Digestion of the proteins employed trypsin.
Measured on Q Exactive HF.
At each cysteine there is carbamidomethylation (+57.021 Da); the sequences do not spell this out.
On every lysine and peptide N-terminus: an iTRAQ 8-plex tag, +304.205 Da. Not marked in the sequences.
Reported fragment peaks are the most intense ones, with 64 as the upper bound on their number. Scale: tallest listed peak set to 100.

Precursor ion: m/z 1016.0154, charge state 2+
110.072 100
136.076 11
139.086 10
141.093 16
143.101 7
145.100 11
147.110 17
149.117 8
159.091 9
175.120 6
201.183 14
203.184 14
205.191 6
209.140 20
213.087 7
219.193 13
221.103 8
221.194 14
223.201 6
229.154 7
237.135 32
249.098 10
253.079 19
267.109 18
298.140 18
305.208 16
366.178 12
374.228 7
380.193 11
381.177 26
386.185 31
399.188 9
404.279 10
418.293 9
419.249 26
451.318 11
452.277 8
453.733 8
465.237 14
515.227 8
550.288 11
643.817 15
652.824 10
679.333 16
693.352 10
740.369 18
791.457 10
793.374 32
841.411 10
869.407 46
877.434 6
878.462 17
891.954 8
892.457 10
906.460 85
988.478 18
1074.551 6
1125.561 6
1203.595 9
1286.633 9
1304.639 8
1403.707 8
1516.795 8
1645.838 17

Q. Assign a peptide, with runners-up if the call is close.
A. NMENLPAETVLEHVM
Estimated probability: 99%

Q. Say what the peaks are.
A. Imm-H (110.07) | internal-PAE (298.14) | internal-EHV (366.18) | internal-LEH (380.19) | y3 (386.19) | internal-PAET (399.19) | b1 (419.25) | y4 (515.23) | b2 (550.29) | b3 (679.33) | b4 (793.37) | a5 (878.46) | b13 2+ (891.95) | b13 2+ iso1 (892.46) | b5 (906.46) | b7 (1074.55) | y10 (1125.56) | b8 (1203.60) | b9-H2O (1286.63) | b9 (1304.64) | b10 (1403.71) | b11 (1516.80) | b12 (1645.84)

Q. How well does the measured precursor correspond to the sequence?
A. The mass error is +2.1 ppm, as the calculated m/z is 1016.0133.

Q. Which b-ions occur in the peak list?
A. b1, b2, b3, b4, b5, b7, b8, b9, b10, b11, b12 and b13.

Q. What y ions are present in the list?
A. y3, y4 and y10.